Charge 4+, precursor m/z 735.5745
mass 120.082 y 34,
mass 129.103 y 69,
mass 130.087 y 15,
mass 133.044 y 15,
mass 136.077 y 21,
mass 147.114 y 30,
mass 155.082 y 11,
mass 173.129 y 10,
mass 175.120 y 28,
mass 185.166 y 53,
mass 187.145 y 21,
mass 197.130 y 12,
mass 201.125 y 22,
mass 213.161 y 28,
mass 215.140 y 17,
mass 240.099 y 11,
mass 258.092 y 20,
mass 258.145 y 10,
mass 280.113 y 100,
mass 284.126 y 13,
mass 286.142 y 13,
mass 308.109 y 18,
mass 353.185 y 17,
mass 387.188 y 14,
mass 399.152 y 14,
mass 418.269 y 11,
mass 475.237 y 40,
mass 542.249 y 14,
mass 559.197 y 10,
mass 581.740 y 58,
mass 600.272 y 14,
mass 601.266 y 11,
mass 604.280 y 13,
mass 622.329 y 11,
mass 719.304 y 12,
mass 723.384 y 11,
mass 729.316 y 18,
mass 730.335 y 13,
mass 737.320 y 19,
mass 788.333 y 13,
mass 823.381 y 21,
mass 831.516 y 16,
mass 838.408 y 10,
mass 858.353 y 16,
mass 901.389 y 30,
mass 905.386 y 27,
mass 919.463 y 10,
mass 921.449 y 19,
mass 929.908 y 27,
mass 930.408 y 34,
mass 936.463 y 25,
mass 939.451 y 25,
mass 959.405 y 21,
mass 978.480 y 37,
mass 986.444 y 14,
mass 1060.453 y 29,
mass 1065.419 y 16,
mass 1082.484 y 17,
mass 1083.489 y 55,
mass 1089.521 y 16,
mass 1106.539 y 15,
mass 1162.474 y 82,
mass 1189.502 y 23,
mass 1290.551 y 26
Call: IVTSM[Oxidation]EC[Carbamidomethyl]MIGPEGDLTETTEEQC[Carbamidomethyl]HR, probability 50%; IVTSMEC[Carbamidomethyl]M[Oxidation]IGPEGDLTETTEEQC[Carbamidomethyl]HR, probability 50%
Localization is not certain.
Marked peaks (first sequence): 133.04 [immonium C(cam)]; 175.12 [y1]; 185.17 [a2]; 213.16 [b2]; 284.13 [GPE internal]; 286.14 [GDL internal]; 387.19 [GDLT internal]; 399.15 [PEGD internal]; 600.27 [y4]; 601.27 [y15³⁺]; 729.32 [y5]; 788.33 [y13²⁺]; 858.35 [y6]; 901.39 [y15²⁺]; 929.91 [y16²⁺]; 930.41 [y16²⁺ isotope]; 959.41 [y7]; 986.44 [y17²⁺]; 1060.45 [y8]; 1189.50 [y9]; 1290.55 [y10]

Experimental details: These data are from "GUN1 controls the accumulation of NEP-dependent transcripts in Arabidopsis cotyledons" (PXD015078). Species of origin: Arabidopsis thaliana. Soluble protein extracts from 6-day-old seedlings grown on plates with or without the plastid translation inhibitor lincomycin were analysed by DDA proteomics to find chloroplast transit peptide fragments. Wild type and gun1 mutants were compared; the runs here are wild type (Col-0) only. The sample: strain: Col-0; genotype: wild type; material: seedlings (cotyledons); treatment: lincomycin; time: 6 days after sowing; extract: soluble protein fraction. The proteins underwent trypsin digestion. Which instrument? Q Exactive.